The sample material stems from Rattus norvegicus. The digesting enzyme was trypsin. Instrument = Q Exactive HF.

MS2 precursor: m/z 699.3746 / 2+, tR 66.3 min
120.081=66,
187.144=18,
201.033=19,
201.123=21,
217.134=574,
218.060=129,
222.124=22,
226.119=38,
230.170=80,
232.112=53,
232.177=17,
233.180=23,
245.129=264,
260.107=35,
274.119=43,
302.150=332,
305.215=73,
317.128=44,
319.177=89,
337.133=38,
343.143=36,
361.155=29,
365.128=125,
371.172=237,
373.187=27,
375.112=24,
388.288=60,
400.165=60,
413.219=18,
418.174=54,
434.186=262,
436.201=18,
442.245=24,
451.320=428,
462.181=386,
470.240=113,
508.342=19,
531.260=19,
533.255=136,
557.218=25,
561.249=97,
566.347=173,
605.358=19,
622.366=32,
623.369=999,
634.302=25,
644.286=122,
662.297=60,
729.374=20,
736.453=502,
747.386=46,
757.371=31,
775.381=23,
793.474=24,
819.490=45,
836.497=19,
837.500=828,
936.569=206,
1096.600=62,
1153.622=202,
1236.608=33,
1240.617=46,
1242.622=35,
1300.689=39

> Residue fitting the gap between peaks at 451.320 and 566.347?
Observed difference: 115.027. Matching residue: aspartate (D). Residue mass: 115.027.

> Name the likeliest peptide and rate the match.
PFGC[Carbamidomethyl]VTLGDK[TMTpro]
Probability correct: 99%

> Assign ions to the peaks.
120.081 F immonium, 201.123 internal VT, 217.134 a2, 218.060 internal GC[Carbamidomethyl], 232.112 internal C[Carbamidomethyl]V-CO, 245.129 b2, 260.107 internal C[Carbamidomethyl]V, 302.150 b3, 305.215 whole tag, 317.128 internal GC[Carbamidomethyl]V, 343.143 internal C[Carbamidomethyl]VT-H2O, 361.155 internal C[Carbamidomethyl]VT, 365.128 internal FGC[Carbamidomethyl], 418.174 internal GC[Carbamidomethyl]VT, 434.186 a4, 451.320 y1, 462.181 b4, 533.255 a5, 561.249 b5, 566.347 y2, 605.358 y3-H2O, 623.369 y3, 634.302 a6, 644.286 b6-H2O, 662.297 b6, 736.453 y4, 747.386 a7, 757.371 b7-H2O, 775.381 b7, 819.490 y5-H2O, 837.500 y5, 936.569 y6, 1096.600 y7, 1153.622 y8, 1300.689 y9

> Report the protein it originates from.
CaM kinase-like vesicle-associated protein (Camkv, Q63092), residues 2 to 11 (not unique: other genes encoding it, 1).